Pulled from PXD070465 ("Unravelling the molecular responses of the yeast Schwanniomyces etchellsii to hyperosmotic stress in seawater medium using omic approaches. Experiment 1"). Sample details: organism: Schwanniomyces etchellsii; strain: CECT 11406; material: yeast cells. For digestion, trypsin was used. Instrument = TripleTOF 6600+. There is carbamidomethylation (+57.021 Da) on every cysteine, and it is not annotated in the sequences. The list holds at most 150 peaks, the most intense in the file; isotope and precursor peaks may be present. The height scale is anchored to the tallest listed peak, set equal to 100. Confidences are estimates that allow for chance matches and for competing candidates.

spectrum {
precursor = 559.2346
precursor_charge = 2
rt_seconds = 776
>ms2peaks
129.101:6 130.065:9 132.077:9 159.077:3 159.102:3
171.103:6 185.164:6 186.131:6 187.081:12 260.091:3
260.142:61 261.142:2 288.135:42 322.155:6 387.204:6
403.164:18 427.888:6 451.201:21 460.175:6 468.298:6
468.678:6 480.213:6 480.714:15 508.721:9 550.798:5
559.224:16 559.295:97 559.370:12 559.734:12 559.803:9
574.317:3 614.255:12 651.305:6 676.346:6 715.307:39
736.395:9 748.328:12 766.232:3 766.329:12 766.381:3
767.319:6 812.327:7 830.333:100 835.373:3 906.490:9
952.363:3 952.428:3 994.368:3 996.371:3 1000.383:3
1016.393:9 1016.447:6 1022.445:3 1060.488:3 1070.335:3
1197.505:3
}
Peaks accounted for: 830.333 = y6 | 260.142 = a2 | 288.135 = b2 | 715.307 = y5 | 451.201 = y3 | 403.164 = b3 | 614.255 = y4 | 508.721 = y7^2 | 812.327 = y6-18 | 322.155 = y2 | 261.142 = a2 13C
Match: TWDTYEM[Oxidation]R (99%)
Modified residues: oxidation on M7 | Monoisotopic mass: 1116.4546 Da | Precursor mass error: +0.0 ppm | Share of listed intensity explained: 46% | Backbone bonds with an ion: 6 of 7 | Stretches of unproven order: M7-R8